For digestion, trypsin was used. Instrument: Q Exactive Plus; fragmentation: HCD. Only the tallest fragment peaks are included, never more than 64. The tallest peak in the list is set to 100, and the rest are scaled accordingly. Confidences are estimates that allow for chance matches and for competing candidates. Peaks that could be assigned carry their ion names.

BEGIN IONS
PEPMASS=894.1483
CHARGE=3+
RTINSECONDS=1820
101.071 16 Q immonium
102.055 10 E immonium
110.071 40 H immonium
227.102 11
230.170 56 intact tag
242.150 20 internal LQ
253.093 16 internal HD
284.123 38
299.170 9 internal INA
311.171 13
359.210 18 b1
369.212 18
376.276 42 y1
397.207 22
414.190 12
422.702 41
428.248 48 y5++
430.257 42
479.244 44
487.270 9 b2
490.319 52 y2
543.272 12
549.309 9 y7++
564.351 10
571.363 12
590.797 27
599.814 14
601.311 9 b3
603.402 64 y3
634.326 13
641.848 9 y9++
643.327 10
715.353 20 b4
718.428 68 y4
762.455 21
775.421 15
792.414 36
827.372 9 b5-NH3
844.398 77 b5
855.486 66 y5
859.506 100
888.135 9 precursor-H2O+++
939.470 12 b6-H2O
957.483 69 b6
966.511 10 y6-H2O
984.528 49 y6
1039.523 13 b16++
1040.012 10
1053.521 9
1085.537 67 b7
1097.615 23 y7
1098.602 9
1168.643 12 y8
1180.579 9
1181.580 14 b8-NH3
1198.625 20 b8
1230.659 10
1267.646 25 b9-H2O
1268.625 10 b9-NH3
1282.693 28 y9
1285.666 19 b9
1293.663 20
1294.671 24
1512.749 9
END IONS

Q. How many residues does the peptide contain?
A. The peptide has 19 residues.

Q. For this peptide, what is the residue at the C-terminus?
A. K = lysine.

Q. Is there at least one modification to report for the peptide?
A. Yes. What should be reported: a TMT 6/10/11-plex tag on the N-terminus and a TMT 6/10/11-plex tag on K19.

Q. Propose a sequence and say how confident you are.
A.
#1 (tmt)-EQNNELQLSINALEHDINK(tmt): 99%

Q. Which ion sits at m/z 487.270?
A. m/z 487.270, ion b2, the first 2 residues (EQ), charge 1+.